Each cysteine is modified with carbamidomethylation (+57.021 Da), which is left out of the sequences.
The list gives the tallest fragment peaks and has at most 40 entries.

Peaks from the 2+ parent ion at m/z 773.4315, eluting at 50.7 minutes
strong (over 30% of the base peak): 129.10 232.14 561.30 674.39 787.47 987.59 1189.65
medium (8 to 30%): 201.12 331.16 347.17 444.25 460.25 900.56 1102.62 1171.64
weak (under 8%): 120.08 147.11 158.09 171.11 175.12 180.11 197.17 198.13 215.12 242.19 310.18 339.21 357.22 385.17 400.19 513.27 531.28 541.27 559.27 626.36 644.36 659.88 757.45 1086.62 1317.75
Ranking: {"DIKSDSILLTLDGR": "99%"}
Chemical formula: C66H116N18O24 | Monoisotopic mass: 1544.8410 Da | Share of listed intensity explained: 76% | Bond coverage: 12 of 13 | Organism: Homo sapiens
Peak labels: 175.12: y1; 232.14: y2; 347.17: y3; 460.25: y4; 561.30: y5; 674.39: y6; 787.47: y7; 900.56: y8; 987.59: y9; 1102.62: y10; 1189.65: y11; 1317.75: y12; 357.22: b3; 444.25: b4; 559.27: b5; 1086.62: b10; 158.09: y1-NH3; 215.12: y2-NH3; 1171.64: y11-H2O; 339.21: b3-H2O; 541.27: b5-H2O; 201.12: a2; 531.28: a5; 242.19: IK internal; 331.16: KSD internal

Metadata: Material from Homo sapiens was analysed. Protease: trypsin. Fragmentation mode: HCD.